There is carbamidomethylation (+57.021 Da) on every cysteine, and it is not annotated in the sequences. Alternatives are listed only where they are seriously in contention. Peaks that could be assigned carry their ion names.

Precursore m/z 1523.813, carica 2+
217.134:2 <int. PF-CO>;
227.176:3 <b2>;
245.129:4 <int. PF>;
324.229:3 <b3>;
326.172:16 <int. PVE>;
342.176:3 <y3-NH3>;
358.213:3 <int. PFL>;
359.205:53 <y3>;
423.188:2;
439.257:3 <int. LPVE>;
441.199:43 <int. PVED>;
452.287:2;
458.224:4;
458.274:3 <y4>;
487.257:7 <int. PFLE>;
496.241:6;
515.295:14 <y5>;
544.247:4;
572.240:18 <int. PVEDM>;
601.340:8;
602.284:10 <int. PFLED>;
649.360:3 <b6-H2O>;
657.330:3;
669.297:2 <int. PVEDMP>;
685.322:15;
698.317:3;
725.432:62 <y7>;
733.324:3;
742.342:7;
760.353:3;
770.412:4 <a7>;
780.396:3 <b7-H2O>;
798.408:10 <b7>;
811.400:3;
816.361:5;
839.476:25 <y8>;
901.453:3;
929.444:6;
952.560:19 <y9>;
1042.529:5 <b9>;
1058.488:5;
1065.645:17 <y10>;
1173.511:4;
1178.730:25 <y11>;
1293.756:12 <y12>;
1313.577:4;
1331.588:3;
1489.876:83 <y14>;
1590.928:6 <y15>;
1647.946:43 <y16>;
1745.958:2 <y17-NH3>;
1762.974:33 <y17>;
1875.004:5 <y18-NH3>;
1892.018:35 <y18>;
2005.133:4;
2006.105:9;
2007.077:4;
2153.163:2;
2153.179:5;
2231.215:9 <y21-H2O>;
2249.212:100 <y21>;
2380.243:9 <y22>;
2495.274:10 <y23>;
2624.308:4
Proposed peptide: ILPVEDMPFLEDGTPVDIILNPLGVPSR
How sure: 0.99
Modified residues: none
Molecular formula: C139H224N32O42S
Calculated monoisotopic mass: 3045.6097 Da
Explained intensity: 85%
Bond coverage: 20 of 27
Neutral mass: 3045.611 Da

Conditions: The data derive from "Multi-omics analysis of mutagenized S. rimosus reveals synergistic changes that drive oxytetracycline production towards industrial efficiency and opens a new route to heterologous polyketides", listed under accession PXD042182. Organism(s): Streptomyces rimosus subsp. rimosus. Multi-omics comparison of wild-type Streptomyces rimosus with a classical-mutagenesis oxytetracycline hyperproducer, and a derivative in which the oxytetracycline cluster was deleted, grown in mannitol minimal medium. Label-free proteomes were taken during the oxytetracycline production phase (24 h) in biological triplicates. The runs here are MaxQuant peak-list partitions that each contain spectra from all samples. The sample: material: cells. The protein sample was treated with trypsin for digestion. Run on Q Exactive HF. Peaks come from MaxQuant's processed lists, in which most multiply charged fragments are given as 1+.